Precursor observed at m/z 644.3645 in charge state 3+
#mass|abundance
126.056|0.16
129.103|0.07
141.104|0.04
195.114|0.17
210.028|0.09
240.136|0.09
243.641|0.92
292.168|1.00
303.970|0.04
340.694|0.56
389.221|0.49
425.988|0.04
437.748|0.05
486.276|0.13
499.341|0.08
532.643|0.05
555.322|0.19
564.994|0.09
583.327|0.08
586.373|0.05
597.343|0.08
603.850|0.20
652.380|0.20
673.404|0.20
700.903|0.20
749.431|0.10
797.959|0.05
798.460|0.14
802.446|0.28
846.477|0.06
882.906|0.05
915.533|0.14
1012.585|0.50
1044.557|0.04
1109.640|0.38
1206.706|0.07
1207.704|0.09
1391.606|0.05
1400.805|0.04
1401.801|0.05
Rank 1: AAPPPPPPPPPLESSPRVK
Conf.: 0.99
Modified residues: none
Molecular formula: C90H143N23O24
Theoretical neutral mass: 1930.0676 Da
Precursor error: +2.1 ppm
Intensity explained: 65%
Bonds covered: 13 of 18
Residues whose order the peaks leave open: A1-P3, P16-K19
Peak annotations: 499.341 (y4); 586.373 (y5); 673.404 (y6); 802.446 (y7); 915.533 (y8); 1012.585 (y9); 1109.640 (y10); 555.322 (y10++); 1206.706 (y11); 603.850 (y11++); 652.380 (y12++); 1400.805 (y13); 700.903 (y13++); 749.431 (y14++); 797.959 (y15++); 846.477 (y16++); 240.136 (b3); 129.103 (y1-H2O); 292.168 (int(PPP)); 389.221 (int(PPPP)); 486.276 (int(PPPPP)); 583.327 (int(PPPPPP)); 1207.704 (y11 M+1); 1401.801 (y13 M+1)

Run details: Digestion protease: trypsin. Data were collected with HCD fragmentation on Orbitrap Exploris 480.